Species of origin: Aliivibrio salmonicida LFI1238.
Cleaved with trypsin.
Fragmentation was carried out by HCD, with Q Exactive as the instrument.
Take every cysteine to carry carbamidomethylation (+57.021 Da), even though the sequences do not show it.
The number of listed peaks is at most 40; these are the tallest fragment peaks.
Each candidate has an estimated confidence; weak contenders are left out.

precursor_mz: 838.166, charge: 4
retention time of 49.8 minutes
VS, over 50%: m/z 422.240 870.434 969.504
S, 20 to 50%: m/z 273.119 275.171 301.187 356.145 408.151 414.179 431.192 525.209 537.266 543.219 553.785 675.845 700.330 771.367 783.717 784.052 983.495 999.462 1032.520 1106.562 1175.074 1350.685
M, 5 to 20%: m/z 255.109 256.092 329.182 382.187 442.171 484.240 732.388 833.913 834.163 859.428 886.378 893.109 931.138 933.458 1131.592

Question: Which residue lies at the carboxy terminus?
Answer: K = lysine.

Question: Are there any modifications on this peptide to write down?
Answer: Modifications to report: none.

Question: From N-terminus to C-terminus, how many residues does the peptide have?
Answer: The peptide has 31 residues.

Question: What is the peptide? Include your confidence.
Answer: QGSWTLTGGLPEEKADSELPFHVVAYDFGAK - 0.99

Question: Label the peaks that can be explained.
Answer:
255.11,b(3)-H2O
256.09,b(3)-NH3
273.12,b(3)
275.17,y(3)
329.18,int. EKA
356.15,int. PEE
382.19,int. PFH
422.24,y(4)
442.17,b(4)-NH3
484.24,int. PEEK
537.27,y(5)
543.22,b(5)-NH3
553.79,y(10)(2+)
675.85,y(12)(2+)
700.33,y(6)
732.39,y(13)(2+)
771.37,y(7)
783.72,y(21)(3+)
784.05,y(21)(3+)+i
833.91,prec-NH3(4+)
834.16,prec-NH3(4+)+i
859.43,y(24)(3+)
870.43,y(8)
893.11,y(25)(3+)
933.46,y(17)(2+)
969.50,y(9)
983.50,b(10)-H2O
1106.56,y(10)
1175.07,y(21)(2+)
1350.69,y(12)

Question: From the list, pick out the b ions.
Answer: b3.

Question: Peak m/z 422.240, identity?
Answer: m/z: 422.240 | Ion: y(4) | Description: the last 4 residues (FGAK), charge 1+

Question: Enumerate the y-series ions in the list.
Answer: y3, y4, y5, y6, y7, y8, y9, y10, y12, y13, y17, y21, y24 and y25.